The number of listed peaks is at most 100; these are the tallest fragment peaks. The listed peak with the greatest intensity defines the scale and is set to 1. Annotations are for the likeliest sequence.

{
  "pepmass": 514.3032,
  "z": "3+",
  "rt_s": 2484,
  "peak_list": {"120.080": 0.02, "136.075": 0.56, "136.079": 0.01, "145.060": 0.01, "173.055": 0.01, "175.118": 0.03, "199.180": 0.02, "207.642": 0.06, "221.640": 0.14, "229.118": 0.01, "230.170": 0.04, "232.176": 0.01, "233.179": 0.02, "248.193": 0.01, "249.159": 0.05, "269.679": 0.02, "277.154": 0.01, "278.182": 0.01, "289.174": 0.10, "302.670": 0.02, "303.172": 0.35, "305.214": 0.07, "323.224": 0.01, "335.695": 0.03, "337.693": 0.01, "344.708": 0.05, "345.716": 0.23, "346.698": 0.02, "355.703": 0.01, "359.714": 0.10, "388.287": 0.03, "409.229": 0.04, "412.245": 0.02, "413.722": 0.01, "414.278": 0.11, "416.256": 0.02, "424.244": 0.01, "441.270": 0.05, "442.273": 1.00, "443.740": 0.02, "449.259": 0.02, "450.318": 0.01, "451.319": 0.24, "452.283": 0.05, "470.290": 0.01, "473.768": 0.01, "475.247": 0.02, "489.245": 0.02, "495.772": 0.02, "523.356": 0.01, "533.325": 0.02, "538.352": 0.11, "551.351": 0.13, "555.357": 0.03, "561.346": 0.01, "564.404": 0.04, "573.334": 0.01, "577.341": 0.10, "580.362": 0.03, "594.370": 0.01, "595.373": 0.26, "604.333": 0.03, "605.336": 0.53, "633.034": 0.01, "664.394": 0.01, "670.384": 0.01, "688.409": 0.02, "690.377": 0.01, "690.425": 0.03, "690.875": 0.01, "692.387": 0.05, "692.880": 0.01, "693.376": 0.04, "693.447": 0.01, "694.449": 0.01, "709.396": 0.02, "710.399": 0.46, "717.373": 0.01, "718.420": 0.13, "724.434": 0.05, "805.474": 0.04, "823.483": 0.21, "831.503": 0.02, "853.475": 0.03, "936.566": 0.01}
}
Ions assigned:
imm Y 136.075
internal GS 145.060
internal N[Deamidated]G 173.055
b1^2 221.640
internal LN[Deamidated] 229.118
internal YI-28 249.159
y2^2 269.679
internal YI 277.154
b2^2 303.172
intact tag 305.214
y4-18^2 346.698
y4^2 355.703
b3^2 359.714
y5^2 412.245
a1 414.278
b4^2 416.256
b1 442.273
y1 451.319
b5^2 473.768
y2 538.352
a2 577.341
y3 595.373
b2 605.336
a3 690.425
y4-18 692.387
y4-17 693.376
y4 710.399
b3 718.420
y5-18 805.474
y5 823.483
b4 831.503
y6 936.566
Proposed peptide: [TMTpro]-HYILN[Deamidated]GSK[TMTpro] (very strong)
Mods: a TMTpro tag on the N-terminus, deamidation on N5 and a TMTpro tag on K8 | Chemical formula: C58[13C]14H115N13[15N]4O19 | Explained intensity: 75% | Bond coverage: 7 of 7 | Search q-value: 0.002 | Neutral mass: 1539.888 Da | Order not shown by the fragments: none

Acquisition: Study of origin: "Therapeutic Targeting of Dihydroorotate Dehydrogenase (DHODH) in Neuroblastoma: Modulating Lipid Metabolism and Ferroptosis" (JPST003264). Origin (species): Homo sapiens. Conditions of this sample: strain: SK-N-BE(2)C; material: cells; medium: DMEM with 10% fetal bovine serum; mixed conditions: Regorafenib vs DMSO vehicle, DHODH shRNA knockdown vs LacZ control; fraction: fraction 7. Enzymatic digestion was performed using trypsin. MS/MS on Orbitrap Fusion Lumos, fragmentation by HCD.